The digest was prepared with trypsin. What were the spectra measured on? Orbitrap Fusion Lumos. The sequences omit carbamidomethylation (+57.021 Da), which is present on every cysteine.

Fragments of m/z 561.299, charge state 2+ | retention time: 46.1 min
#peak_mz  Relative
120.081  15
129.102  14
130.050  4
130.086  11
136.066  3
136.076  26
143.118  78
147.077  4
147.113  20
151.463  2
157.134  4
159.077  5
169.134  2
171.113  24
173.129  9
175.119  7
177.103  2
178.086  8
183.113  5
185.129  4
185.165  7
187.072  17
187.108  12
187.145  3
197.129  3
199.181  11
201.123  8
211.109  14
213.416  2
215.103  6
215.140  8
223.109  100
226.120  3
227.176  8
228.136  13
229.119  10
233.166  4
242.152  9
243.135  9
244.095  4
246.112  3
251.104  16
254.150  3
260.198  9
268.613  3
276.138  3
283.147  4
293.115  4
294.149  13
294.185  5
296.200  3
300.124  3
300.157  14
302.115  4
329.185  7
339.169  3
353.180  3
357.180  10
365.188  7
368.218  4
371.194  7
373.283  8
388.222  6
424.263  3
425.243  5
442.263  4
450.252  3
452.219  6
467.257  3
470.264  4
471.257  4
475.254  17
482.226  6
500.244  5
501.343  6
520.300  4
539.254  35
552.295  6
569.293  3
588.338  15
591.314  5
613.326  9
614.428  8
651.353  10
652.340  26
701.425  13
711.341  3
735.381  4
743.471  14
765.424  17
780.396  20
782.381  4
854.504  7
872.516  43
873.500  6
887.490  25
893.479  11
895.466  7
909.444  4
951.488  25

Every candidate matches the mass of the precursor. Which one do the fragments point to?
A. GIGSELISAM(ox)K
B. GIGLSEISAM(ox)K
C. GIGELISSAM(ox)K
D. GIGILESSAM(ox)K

C, i.e. GIGELISSAM(ox)K. A count of matched b and y ions gives 7 for A, 7 for B, 12 for C and 8 for D.

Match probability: 99%
Labelled peaks: 147.113 y1, 294.149 y2, 365.188 y3, 452.219 y4, 539.254 y5, 652.340 y6, 765.424 y7, 951.488 y9, 171.113 b2, 228.136 b3, 357.180 b4, 470.264 b5, 129.102 y1-H2O, 130.086 y1-NH3, 276.138 y2-H2O, 388.222 y4-CH4SO, 475.254 y5-CH4SO, 588.338 y6-CH4SO, 701.425 y7-CH4SO, 887.490 y9-CH4SO, 339.169 b4-H2O, 143.118 a2, 329.185 a4, 552.295 p-H2O++, 246.112 internal-SSA, 300.157 internal-IGE